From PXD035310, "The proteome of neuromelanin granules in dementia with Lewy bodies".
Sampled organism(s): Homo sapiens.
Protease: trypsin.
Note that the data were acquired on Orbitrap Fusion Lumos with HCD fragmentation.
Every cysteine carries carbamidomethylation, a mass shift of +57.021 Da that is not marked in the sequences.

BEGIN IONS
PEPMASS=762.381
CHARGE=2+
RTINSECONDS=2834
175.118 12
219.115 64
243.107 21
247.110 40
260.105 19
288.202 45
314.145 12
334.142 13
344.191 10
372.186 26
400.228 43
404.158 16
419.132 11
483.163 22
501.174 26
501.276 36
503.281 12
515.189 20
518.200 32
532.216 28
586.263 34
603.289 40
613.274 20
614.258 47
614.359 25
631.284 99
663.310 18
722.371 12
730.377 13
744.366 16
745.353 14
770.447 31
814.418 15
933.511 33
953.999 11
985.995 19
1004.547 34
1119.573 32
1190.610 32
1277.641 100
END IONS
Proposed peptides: {"M[Oxidation]VSADAYK[Formyl]ITPGAR": "probable, 90%"}
PTMs: oxidation on M1 and formylation on K8 | Elemental formula: C65H106N18O22S | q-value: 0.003 | Source protein: 2',3'-cyclic-nucleotide 3'-phosphodiesterase (CNP, P09543) | Location: 80-93 | Species: Homo sapiens
Ion assignments: y_1 = 175.12, a_2 = 219.12, b_2 = 247.11, b_3 = 334.14, y_4 = 400.23, y_5 = 501.28, y_6 = 614.36, b_12-NH3++ = 631.28, p-CH4SO++ = 730.38, y_7 = 770.45, y_8 = 933.51, y_9 = 1004.55, y_10 = 1119.57, y_11 = 1190.61, y_12 = 1277.64